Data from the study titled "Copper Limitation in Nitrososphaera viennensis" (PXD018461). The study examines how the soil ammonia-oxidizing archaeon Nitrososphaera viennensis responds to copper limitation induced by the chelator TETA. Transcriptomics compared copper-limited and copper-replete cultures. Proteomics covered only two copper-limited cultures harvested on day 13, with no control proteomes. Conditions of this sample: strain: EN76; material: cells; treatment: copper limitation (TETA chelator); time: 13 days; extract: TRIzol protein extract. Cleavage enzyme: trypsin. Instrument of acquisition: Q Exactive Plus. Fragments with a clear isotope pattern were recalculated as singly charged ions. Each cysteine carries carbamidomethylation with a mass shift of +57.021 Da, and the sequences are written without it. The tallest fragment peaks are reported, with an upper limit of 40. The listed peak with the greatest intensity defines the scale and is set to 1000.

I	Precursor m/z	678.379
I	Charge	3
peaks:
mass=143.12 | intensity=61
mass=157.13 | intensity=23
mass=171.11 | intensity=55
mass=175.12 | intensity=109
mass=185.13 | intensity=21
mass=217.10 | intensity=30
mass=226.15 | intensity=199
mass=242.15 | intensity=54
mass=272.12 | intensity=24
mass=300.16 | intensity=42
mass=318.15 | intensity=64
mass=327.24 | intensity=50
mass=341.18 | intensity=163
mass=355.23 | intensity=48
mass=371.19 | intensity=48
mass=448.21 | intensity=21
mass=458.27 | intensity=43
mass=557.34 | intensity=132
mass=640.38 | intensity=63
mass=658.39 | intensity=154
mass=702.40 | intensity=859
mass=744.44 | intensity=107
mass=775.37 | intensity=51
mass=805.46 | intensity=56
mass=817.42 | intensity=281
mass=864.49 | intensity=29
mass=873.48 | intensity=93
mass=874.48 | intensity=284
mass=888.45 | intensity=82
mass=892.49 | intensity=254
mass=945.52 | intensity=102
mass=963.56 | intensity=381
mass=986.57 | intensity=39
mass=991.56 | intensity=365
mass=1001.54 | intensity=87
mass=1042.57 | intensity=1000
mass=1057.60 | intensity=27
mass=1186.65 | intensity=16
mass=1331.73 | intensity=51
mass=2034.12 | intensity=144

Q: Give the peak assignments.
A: 175.12 = y1 +R | 702.40 = y6 | 817.42 = y7 +D | 945.52 = y8 +K | 1042.57 = y9 +P | 458.27 = b4 | 557.34 = b5 +V | 658.39 = b6 +T | 805.46 = b7 +F | 892.49 = b8 +S | 991.56 = b9 +V | 1331.73 = b12 +PKD | 640.38 = b6-H2O | 874.48 = b8-H2O | 963.56 = a9 | 226.15 = PK internal | 341.18 = PKD internal

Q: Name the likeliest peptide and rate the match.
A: RTSIVTFSVPKDPSMIVR
Probability: 99%

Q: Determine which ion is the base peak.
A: The peak at m/z 1042.57 belongs to y9, i.e. the last 9 residues (PKDPSMIVR), charge 1+.

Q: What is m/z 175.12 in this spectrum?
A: Identity of m/z 175.12: y1 - the last residue (R), charge 1+.

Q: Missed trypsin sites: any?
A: The count is 2, after R1 and K11.